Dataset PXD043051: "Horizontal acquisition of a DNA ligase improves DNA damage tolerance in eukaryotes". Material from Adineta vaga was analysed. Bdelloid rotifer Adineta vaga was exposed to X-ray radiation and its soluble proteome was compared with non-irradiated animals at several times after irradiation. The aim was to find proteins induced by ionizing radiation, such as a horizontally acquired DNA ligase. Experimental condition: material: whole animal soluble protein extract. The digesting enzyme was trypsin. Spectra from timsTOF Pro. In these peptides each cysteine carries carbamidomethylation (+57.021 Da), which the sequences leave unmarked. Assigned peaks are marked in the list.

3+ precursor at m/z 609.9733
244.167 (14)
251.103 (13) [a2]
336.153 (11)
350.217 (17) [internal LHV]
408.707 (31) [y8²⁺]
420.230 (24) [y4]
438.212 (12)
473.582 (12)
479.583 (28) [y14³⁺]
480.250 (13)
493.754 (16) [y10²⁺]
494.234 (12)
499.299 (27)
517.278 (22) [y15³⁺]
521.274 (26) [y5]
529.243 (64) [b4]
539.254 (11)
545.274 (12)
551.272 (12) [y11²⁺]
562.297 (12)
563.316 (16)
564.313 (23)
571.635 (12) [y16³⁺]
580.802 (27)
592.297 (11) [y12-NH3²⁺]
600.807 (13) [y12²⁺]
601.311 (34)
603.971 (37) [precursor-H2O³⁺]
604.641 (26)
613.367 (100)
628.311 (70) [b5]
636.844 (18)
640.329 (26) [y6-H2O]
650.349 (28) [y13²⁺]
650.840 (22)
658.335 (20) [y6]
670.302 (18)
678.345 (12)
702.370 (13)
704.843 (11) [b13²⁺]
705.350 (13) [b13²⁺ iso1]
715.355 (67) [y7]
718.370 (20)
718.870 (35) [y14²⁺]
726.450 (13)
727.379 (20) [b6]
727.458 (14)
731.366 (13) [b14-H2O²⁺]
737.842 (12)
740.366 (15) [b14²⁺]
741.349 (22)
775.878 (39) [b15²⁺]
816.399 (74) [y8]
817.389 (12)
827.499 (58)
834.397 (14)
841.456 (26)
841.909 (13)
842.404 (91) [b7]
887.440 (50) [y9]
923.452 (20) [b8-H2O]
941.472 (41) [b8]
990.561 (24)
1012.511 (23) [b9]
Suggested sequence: DYLHVVDVATGHTAAMK, probability 99%
PTMs: none
Chemical formula: C80H126N22O25S
Matched intensity: 59%
Cleavages seen: 15 of 16
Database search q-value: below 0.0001
Precursor neutral mass: 1826.898 Da